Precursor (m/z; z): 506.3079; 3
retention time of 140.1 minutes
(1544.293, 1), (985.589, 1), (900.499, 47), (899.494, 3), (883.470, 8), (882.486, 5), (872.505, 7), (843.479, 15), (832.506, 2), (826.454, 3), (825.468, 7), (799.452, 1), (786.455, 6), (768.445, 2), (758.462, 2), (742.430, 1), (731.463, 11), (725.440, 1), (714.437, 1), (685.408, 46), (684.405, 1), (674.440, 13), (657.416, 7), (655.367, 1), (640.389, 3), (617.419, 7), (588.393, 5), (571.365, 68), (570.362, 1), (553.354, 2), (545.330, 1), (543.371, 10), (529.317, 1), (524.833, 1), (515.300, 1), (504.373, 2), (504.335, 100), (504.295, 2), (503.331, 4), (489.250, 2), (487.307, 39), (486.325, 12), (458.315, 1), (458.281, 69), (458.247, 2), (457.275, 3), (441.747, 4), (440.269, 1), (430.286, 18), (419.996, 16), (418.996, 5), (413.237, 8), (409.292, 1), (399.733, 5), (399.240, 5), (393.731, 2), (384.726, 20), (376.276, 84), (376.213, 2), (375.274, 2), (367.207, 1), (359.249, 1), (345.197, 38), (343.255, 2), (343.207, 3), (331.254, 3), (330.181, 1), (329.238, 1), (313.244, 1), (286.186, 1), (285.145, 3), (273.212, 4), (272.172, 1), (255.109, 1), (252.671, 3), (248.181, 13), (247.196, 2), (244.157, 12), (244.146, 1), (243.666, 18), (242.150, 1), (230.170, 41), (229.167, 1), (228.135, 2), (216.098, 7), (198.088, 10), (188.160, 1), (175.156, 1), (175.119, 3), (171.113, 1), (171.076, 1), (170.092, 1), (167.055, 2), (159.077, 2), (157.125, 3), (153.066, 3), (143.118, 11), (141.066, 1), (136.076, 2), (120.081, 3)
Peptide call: (+229.16)-DLLNTGGIQK(+229.16) 99%
Chemical formula: C61[13C]8H119N15[15N]2O20
Monoisotopic mass: 1515.9026 Da
Error: -0.5 ppm
Bond coverage: 9 of 9
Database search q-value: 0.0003
Source protein: Plakophilin-2 (PKP2, Q99959)
Location: 812-821
Fragment matches: internal TG-H2O at 141.066 | internal GI-CO at 143.118 | internal TG at 159.077 | internal GI at 171.113 | internal NT-H2O at 198.088 | internal NT at 216.098 | internal LN at 228.135 | cleaved tag at 230.170 | internal IQ at 242.150 | y2-NH3(2+) at 244.157 | y2(2+) at 252.671 | b1 at 345.197 | y1-NH3 at 359.249 | y1 at 376.276 | a2 at 430.286 | b2-H2O at 440.269 | b2 at 458.281 | y2-H2O at 486.325 | y2-NH3 at 487.307 | y2 at 504.335 | a3 at 543.371 | b3-H2O at 553.354 | b3 at 571.365 | y3 at 617.419 | y4-NH3 at 657.416 | y4 at 674.440 | b4 at 685.408 | y5-NH3 at 714.437 | y5 at 731.463 | a5 at 758.462 | b5-H2O at 768.445 | b5 at 786.455 | b6-H2O at 825.468 | b6-NH3 at 826.454 | y6 at 832.506 | b6 at 843.479 | a7 at 872.505 | b7-H2O at 882.486 | b7-NH3 at 883.470 | b7 at 900.499

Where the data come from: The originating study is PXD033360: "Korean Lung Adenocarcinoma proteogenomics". The sample is from Homo sapiens. Experimental condition: material: lung tissue; clinical group: never-smoker lung adenocarcinoma without EGFR or ALK alteration; extract: tryptic peptides, high-pH reversed-phase fraction, global proteome; fraction: 11. Protein digestion was performed with trypsin. Acquired on Q Exactive with HCD.